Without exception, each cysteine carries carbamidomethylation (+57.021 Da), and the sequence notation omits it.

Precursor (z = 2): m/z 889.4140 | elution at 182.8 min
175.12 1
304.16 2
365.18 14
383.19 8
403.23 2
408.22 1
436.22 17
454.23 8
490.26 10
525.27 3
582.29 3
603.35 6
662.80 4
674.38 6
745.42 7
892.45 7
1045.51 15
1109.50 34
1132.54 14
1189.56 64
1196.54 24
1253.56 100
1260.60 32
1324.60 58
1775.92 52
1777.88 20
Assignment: (-17.03)-QAVTAAGSGCM(+15.99)AALSVER (firm, 99%)
Modifications: cyclisation to pyroglutamate on the N-terminus and oxidation on M11
Formula: C71H120N22O27S2
Calculated monoisotopic mass: 1776.8135 Da
Share of listed intensity explained: 86%
Cleavages seen: 13 of 17
Protein: Thioredoxin reductase (LOC112273513, A0A2K1IU57)
Taxon: Physcomitrium patens
Measured neutral mass: 1776.813 Da
Stretches of unproven order: Q1-T4, G9-C10
Assignments:
175.12,y1
304.16,y2
365.18,b4-18
383.19,b4
403.23,y3
436.22,b5-18
454.23,b5
490.26,y4
525.27,b6
582.29,b7
603.35,y5
662.80,y13(2+)
674.38,y6
745.42,y7
892.45,y8
1045.51,y10-64
1109.50,y10
1132.54,y11-64
1189.56,y12-64
1196.54,y11
1253.56,y12
1260.60,y13-64
1324.60,y13

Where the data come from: The origin of the sample is Physcomitrium patens. Digestion protease: trypsin. Measurements were performed with LTQ Orbitrap Velos as the instrument.